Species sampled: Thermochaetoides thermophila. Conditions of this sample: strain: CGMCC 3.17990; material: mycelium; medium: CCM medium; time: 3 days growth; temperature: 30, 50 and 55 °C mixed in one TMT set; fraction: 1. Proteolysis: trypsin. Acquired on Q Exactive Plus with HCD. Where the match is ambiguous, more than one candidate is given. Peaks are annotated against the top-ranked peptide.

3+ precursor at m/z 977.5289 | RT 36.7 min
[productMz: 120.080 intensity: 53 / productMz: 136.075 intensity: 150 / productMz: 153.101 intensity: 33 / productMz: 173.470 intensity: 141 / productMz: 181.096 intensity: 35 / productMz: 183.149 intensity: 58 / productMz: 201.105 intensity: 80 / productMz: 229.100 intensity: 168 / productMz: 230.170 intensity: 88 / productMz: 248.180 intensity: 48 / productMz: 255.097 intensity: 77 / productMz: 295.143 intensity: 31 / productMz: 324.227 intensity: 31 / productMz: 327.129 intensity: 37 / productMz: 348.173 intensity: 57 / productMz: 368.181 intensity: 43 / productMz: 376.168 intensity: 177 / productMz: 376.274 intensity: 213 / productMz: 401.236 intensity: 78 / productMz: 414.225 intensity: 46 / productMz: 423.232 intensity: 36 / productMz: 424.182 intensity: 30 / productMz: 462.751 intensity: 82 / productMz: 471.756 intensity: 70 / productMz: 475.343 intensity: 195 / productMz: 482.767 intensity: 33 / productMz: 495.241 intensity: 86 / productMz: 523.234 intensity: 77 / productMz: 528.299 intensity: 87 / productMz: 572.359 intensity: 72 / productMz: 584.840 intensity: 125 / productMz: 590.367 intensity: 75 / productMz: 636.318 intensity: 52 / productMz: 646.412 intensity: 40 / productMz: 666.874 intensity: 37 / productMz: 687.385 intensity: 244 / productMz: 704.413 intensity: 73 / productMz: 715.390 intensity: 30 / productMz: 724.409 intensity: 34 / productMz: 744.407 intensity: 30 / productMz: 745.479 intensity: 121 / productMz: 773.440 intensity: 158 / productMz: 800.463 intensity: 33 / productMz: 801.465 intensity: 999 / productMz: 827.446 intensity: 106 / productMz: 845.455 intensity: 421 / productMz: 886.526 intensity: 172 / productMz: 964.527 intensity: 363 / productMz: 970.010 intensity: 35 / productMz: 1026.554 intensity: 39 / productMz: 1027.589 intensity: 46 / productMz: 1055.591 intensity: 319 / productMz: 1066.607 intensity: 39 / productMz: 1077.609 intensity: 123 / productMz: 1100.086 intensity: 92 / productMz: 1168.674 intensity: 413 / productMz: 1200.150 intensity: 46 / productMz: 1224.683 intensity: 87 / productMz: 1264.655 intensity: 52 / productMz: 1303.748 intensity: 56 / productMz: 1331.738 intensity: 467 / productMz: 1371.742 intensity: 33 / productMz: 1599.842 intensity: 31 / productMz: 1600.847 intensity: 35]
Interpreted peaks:
376.274: y1 +K(tmt)
475.343: y2 +V
590.367: y3 +D
704.413: y4 +N
801.465: y5 +P
401.236: y5++
964.527: y6 +Y
482.767: y6++
1077.609: y7 +L
1224.683: y8 +F
1371.742: y9 +F
1599.842: y11 +PM
572.359: b3 +(tmt)-QTL
687.385: b4 +D
744.407: b5 +G
845.455: b6 +T
1055.591: b8 +PI
1168.674: b9 +L
1331.738: b10 +Y
827.446: b6-H2O
1027.589: a8
1303.748: a10
201.105: int. PM-CO
229.100: int. PM
295.143: int. FF
324.227: int. PIL
327.129: int. PND
376.168: int. PMF
523.234: int. PMFF
636.318: int. PMFFL
120.080: imm(F)
136.075: imm(Y)
230.170: intact tag
1600.847: y11 13C
Proposed sequence: (tmt)-QTLDGTPILYPMFFLYPNDVK(tmt)
Certainty: near certain, 99%
Not ruled out: n/a
Modified residues: a TMT 6/10/11-plex tag on the N-terminus and a TMT 6/10/11-plex tag on K21; Monoisotopic mass: 2929.5705 Da; Precursor mass error: -1.9 ppm; Bonds covered: 16 of 20; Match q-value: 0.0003; From protein: Probable alpha/beta-glucosidase agdC (CTHT_0050770, G0SD45); Protein's organism: Chaetomium thermophilum; Observed mass: 2929.565 Da